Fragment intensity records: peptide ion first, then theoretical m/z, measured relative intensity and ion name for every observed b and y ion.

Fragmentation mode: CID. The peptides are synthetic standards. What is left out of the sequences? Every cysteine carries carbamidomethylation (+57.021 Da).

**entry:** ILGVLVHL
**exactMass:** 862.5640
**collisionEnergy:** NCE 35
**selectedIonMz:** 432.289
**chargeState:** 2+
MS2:
[227.175,360] [b2]
[269.161,20] [y2]
[284.197,20] [b3]
[366.742,40] [b7^2]
[368.229,60] [y3]
[375.747,10] [y7^2]
[383.265,90] [b4]
[481.313,140] [y4]
[496.349,40] [b5]
[580.382,20] [y5]
[595.418,10] [b6]
[637.403,999] [y6]
[732.477,10] [b7]
[750.487,50] [y7]
//

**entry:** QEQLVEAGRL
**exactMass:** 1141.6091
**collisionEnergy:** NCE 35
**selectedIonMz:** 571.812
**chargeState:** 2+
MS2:
[258.108,64] [b2]
[345.224,226] [y3]
[386.167,64] [b3]
[416.262,354] [y4]
[443.261,64] [y8^2]
[499.251,97] [b4]
[506.265,290] [b9^2]
[545.304,999] [y5]
[598.320,97] [b5]
[644.373,387] [y6]
[727.362,32] [b6]
[757.457,129] [y7]
[798.399,32] [b7]
[885.515,129] [y8]
//

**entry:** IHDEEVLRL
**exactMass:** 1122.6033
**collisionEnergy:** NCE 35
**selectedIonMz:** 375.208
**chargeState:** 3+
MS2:
[132.102,20] [y1]
[201.147,60] [y3^2]
[248.114,20] [b4^2]
[251.150,220] [b2]
[288.203,100] [y2]
[312.635,250] [b5^2]
[362.169,609] [b6^2]
[366.177,50] [b3]
[401.287,999] [y3]
[418.711,60] [b7^2]
[495.220,40] [b4]
[496.762,60] [b8^2]
[500.355,210] [y4]
[624.262,360] [b5]
[723.331,50] [b6]
//

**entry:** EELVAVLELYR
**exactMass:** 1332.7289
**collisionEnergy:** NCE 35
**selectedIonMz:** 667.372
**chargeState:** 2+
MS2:
[259.092,50] [b2]
[338.182,270] [y2]
[372.177,110] [b3]
[451.266,170] [y3]
[471.245,120] [b4]
[481.787,20] [y8^2]
[538.329,40] [y9^2]
[542.282,110] [b5]
[580.309,440] [y4]
[602.850,30] [y10^2]
[641.350,260] [b6]
[693.393,999] [y5]
[754.435,220] [b7]
[792.461,430] [y6]
[863.499,869] [y7]
[883.477,100] [b8]
[962.567,180] [y8]
[996.561,190] [b9]
[1075.651,100] [y9]
[1159.625,70] [b10]
//

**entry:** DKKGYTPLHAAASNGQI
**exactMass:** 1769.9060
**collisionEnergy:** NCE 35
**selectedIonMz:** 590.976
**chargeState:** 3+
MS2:
[260.160,27] [y2]
[452.250,13] [b8^2]
[520.780,40] [b9^2]
[556.298,40] [b10^2]
[627.336,108] [b12^2]
[670.852,94] [b13^2]
[727.873,229] [b14^2]
[756.384,324] [b15^2]
[764.399,27] [y15^2]
[820.413,999] [b16^2]
//

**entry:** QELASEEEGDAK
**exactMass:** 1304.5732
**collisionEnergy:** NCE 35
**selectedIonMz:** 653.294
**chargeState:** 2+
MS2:
[218.150,95] [y2]
[258.108,48] [b2]
[371.193,95] [b3]
[390.198,143] [y4]
[442.230,48] [b4]
[519.241,143] [y5]
[524.743,190] [y10^2]
[777.326,333] [y7]
[864.358,999] [y8]
[935.395,428] [y9]
[1048.479,238] [y10]
[1088.438,48] [b10]
//

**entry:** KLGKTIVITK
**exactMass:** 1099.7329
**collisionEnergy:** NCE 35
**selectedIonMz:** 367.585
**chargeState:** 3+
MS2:
[147.113,97] [y1]
[214.155,73] [b4^2]
[230.660,73] [y4^2]
[242.186,49] [b2]
[248.160,97] [y2]
[287.202,122] [y5^2]
[299.208,268] [b3]
[321.221,97] [b6^2]
[337.726,171] [y6^2]
[361.245,366] [y3]
[427.303,585] [b4]
[430.284,244] [y8^2]
[460.313,682] [y4]
[477.821,195] [b9^2]
[486.826,999] [y9^2]
[573.397,244] [y5]
[674.445,49] [y6]
//

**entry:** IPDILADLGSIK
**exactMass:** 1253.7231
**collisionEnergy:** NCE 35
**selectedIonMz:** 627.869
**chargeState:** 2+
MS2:
[211.144,20] [b2]
[326.171,160] [b3]
[347.229,20] [y3]
[404.250,30] [y4]
[439.255,150] [b4]
[517.334,180] [y5]
[552.339,60] [b5]
[571.327,999] [y11^2]
[632.361,50] [y6]
[703.398,340] [y7]
[738.403,120] [b7]
[816.483,420] [y8]
[908.509,10] [b9]
[929.567,120] [y9]
[1044.594,200] [y10]
[1141.646,100] [y11]
//

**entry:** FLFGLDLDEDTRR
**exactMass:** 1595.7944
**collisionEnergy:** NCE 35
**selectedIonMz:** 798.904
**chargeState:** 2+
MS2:
[261.160,130] [b2]
[331.220,70] [y2]
[396.186,30] [y6^2]
[408.228,50] [b3]
[432.268,609] [y3]
[452.728,719] [y7^2]
[465.250,110] [b4]
[510.241,230] [y8^2]
[547.295,260] [y4]
[566.783,90] [y9^2]
[578.334,210] [b5]
[595.294,539] [y10^2]
[668.828,889] [y11^2]
[676.337,999] [y5]
[693.361,629] [b6]
[711.849,130] [b12^2]
[725.370,330] [y12^2]
[791.364,490] [y6]
[806.445,90] [b7]
[904.448,679] [y7]
[921.472,470] [b8]
[1019.475,150] [y8]
[1050.514,80] [b9]
[1132.559,50] [y9]
[1165.541,240] [b10]
[1189.581,50] [y10]
[1266.589,30] [b11]
[1336.649,40] [y11]
[1422.690,290] [b12]
//

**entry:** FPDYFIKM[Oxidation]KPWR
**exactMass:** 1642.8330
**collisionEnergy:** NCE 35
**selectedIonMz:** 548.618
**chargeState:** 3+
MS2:
[175.119,17] [y1]
[245.128,52] [b2]
[360.155,52] [b3]
[361.198,17] [y2]
[367.194,69] [y5^2]
[431.242,52] [y6^2]
[458.251,172] [y3]
[487.784,34] [y7^2]
[523.219,34] [b4]
[529.754,34] [b8^2]
[561.318,103] [y8^2]
[586.346,52] [y4]
[593.802,86] [b9^2]
[642.850,310] [y9^2]
[670.287,34] [b5]
[700.363,999] [y10^2]
[733.381,52] [y5]
[735.368,34] [b11^2]
[748.890,912] [y11^2]
[783.371,34] [b6]
[911.466,34] [b7]
//

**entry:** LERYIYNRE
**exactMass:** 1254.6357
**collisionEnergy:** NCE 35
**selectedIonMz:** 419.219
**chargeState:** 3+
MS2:
[243.134,61] [b2]
[291.138,224] [y4^2]
[304.162,41] [y2]
[338.195,224] [b5^2]
[347.680,41] [y5^2]
[399.235,102] [b3]
[476.748,20] [b7^2]
[507.262,449] [y7^2]
[554.799,102] [b8^2]
[562.298,204] [b4]
[571.783,591] [y8^2]
[581.268,999] [y4]
[675.382,184] [b5]
//

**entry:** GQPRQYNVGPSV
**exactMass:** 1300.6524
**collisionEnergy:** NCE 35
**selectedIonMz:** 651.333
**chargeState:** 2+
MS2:
[205.118,26] [y2]
[302.171,246] [y3]
[359.193,363] [y4]
[365.685,26] [b6^2]
[439.241,78] [b4]
[458.261,156] [y5]
[472.241,52] [b8^2]
[500.752,78] [b9^2]
[549.278,208] [b10^2]
[558.793,960] [y10^2]
[567.300,91] [b5]
[572.304,260] [y6]
[592.794,324] [b11^2]
[622.823,298] [y11^2]
[730.363,182] [b6]
[735.367,182] [y7]
[844.406,272] [b7]
[863.426,104] [y8]
[943.474,999] [b8]
[1000.496,493] [b9]
[1097.549,169] [b10]
[1116.580,272] [y10]
//